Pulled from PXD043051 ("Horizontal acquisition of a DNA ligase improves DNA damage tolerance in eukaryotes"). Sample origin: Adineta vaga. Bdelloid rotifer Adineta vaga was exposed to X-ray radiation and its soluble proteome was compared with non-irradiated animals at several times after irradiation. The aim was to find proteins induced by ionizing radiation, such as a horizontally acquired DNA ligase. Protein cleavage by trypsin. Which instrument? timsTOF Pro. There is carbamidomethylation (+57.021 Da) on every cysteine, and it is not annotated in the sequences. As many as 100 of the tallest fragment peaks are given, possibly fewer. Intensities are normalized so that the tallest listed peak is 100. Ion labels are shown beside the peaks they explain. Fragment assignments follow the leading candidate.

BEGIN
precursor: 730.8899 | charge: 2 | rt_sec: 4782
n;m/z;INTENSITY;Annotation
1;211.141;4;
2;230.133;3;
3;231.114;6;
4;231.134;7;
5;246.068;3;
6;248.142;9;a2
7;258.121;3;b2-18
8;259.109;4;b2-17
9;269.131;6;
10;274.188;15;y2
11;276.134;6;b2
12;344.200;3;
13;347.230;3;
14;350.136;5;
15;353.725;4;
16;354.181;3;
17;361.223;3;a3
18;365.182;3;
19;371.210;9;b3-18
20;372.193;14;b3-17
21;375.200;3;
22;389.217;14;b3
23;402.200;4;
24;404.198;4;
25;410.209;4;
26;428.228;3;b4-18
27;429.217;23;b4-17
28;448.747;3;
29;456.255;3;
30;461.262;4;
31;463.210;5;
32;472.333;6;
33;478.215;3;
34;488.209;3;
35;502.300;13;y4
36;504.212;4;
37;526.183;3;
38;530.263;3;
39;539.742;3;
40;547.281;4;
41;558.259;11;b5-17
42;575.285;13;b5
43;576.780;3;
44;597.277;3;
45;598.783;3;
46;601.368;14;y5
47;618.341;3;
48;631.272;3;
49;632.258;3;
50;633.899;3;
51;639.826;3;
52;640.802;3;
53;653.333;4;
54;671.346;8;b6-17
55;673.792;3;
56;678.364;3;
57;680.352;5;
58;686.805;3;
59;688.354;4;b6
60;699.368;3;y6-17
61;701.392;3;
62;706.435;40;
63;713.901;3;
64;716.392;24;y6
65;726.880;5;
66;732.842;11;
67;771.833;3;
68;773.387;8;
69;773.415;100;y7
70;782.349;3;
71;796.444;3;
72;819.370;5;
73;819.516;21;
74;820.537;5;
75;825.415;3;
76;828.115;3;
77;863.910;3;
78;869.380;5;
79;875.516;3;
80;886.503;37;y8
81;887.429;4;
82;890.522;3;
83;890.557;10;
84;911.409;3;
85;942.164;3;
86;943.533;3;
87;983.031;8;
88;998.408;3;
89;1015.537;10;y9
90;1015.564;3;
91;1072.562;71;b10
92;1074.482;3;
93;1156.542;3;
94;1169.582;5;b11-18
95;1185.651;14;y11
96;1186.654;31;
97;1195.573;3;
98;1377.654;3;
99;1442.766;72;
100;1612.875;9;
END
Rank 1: QFIGELGDVLDVR [0.99]
PTMs: none
Chemical formula: C65H105N17O21
Calculated mass: 1459.7671 Da
Mass error: -1.3 ppm
Explained intensity: 50%
Backbone bonds with an ion: 10 of 12
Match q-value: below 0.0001
Residues the ladder does not order: Q1-F2, V12-R13